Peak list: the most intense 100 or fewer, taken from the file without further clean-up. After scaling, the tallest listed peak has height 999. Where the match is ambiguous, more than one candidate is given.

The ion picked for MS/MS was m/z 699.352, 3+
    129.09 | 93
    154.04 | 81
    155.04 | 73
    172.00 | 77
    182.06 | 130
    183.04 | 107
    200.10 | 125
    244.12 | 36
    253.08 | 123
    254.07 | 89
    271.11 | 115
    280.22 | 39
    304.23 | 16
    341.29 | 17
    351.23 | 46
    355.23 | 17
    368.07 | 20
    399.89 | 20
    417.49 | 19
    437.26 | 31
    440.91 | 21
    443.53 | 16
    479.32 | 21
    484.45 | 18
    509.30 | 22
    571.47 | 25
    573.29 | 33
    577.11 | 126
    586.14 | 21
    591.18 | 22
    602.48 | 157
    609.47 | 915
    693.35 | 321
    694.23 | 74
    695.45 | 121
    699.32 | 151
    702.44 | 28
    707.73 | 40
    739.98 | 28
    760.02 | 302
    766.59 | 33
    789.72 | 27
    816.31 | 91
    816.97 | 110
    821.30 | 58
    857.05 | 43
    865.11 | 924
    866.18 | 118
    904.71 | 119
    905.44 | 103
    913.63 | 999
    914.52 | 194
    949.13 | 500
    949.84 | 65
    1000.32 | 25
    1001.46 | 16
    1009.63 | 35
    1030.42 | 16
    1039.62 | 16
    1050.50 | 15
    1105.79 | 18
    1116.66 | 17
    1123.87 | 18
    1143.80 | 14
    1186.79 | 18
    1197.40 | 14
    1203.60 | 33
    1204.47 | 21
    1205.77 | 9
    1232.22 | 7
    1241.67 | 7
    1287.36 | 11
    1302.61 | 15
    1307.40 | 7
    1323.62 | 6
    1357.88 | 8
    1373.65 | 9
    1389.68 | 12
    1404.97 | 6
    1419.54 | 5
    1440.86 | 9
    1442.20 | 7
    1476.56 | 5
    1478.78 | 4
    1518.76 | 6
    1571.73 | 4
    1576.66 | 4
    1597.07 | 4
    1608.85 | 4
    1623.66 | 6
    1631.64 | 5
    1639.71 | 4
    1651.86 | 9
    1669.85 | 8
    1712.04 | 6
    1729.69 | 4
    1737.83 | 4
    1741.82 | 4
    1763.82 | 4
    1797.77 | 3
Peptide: QAAPPIEADSVWEELRER
Match confidence: 0.99
Alternatives: none found
Precursor neutral mass: 2095.034 Da
Explained peaks: 573.29 -> y4, 702.44 -> y5, 509.30 -> y7 2+, 1203.60 -> y9, 602.48 -> y9 2+, 695.45 -> y11 2+, 760.02 -> y12 2+, 816.31 -> y13 2+, 865.11 -> y14 2+, 577.11 -> y14 3+, 913.63 -> y15 2+, 609.47 -> y15 3+, 949.13 -> y16 2+, 200.10 -> b2, 271.11 -> b3, 368.07 -> b4, 904.71 -> y15-H2O 2+, 182.06 -> b2-H2O, 253.08 -> b3-H2O, 351.23 -> b4-NH3, 172.00 -> a2, 437.26 -> a5, 693.35 -> precursor-H2O 3+, 1204.47 -> y9 13C

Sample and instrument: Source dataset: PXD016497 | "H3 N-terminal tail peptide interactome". Sample source (organism): Xenopus laevis. Sample details: material: egg extract; extract: biotinylated H3.3 N-terminal tail peptide pull-down, streptavidin beads. The protein sample was treated with trypsin for digestion. Acquisition: HCD on Orbitrap Fusion. Fragment masses are of low resolution, good to about 0.5 m/z.